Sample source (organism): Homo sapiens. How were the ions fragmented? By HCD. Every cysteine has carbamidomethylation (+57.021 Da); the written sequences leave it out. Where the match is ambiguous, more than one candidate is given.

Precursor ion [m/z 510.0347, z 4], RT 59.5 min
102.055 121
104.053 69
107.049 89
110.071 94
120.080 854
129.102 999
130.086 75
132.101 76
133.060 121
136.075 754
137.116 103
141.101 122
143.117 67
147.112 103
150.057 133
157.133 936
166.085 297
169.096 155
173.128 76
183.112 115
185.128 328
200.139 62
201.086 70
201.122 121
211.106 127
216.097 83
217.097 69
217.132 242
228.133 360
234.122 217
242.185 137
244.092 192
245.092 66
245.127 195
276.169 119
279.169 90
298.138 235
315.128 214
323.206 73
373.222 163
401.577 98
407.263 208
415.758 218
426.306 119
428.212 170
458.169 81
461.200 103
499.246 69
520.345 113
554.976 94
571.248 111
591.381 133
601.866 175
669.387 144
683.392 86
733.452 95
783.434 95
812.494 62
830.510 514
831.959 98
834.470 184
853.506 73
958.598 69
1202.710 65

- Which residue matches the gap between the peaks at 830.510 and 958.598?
  The residue matching the gap of 128.088 is lysine (K), residue mass 128.095.

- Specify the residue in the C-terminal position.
  Lysine [K].

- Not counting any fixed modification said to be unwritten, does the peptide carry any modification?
  No modifications to list.

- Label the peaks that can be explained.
  y1 147.112, y6 733.452, y7 830.510, y7^2 415.758, y8 958.598, y10 1202.710, y10^2 601.866, y10^3 401.577, y11^2 683.392, y13^2 783.434, y14^2 831.959, y14^3 554.976, b2 228.133, y1-H2O 129.102, y1-NH3 130.086, y2-H2O 276.169, y7-H2O 812.494, b2-NH3 211.106, a2 200.139, int(PAE) 298.138, int(KPP) 323.206, int(PFK) 373.222, int(PAEY) 461.200, imm. E 102.055, imm. F 120.080, imm. Y 136.075

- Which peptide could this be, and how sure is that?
    INFPAEYPFKPPKITFK [near certain, 99%]

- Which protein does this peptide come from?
  Ubiquitin-conjugating enzyme E2 L3 (UBE2L3, P68036), residues 55 to 71.

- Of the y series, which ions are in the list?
  y1, y6, y7, y8, y10, y11, y13 and y14.

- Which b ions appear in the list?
  b2.